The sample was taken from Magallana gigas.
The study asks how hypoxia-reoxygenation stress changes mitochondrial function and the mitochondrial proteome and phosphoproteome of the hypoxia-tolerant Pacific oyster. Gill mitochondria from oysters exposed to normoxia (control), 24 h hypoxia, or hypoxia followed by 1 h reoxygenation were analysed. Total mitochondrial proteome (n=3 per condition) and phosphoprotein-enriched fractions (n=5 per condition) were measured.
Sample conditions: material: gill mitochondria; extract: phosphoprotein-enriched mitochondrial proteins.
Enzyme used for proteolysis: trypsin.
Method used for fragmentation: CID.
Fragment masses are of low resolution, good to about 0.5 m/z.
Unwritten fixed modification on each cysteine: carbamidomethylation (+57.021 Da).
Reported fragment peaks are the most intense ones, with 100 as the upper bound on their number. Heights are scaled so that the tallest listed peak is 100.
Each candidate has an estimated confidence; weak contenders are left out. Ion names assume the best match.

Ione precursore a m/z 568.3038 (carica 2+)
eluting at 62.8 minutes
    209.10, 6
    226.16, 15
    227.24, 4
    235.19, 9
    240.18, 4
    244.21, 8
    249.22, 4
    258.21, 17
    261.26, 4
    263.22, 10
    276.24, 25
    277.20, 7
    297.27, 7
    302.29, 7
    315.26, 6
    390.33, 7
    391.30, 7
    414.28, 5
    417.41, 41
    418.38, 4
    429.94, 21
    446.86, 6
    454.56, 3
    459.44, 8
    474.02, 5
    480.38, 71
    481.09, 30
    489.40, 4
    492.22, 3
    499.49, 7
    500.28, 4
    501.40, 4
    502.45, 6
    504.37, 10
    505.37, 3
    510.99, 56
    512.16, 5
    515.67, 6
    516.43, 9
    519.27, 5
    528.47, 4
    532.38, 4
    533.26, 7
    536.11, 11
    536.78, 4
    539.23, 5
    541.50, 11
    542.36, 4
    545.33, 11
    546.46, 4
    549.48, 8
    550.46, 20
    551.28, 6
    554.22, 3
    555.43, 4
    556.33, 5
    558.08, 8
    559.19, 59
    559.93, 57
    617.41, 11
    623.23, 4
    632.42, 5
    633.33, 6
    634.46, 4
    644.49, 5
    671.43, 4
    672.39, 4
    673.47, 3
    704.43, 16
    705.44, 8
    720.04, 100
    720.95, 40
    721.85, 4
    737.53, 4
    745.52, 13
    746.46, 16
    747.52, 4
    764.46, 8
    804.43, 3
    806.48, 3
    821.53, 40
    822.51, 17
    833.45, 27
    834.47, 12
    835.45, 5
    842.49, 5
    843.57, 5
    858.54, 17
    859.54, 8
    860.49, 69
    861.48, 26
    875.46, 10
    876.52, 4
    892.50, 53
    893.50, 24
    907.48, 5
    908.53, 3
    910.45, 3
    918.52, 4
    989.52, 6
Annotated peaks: y2 +EK 276.24 | y3 +D 391.30 | y4 +L 504.37 | y5 +L 617.41 | y6 +F 764.46 | y7 +G 821.53 | y8 +A 892.50 | y9^2 +K 510.99 | b2 +DK 244.21 | b3 +A 315.26 | b5 +GF 519.27 | b6 +L 632.42 | b7 +L 745.52 | b8 +D 860.49 | b9 +E 989.52 | y2-H2O 258.21 | y6-H2O 746.46 | b2-H2O 226.16 | b3-H2O 297.27 | b8-H2O 842.49 | b8-NH3 843.57 | precursor-H2O^2 559.19 | y4+i 505.37 | y7+i 822.51 | b8+i 861.48 | y8+i 893.50
Matches: {"DKAGFLLDEK": "99%"}
Monoisotopic mass: 1134.5921 Da | Precursor mass error: +0.8 ppm | Bond coverage: 9 of 9 | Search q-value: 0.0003 | Order not shown by the fragments: none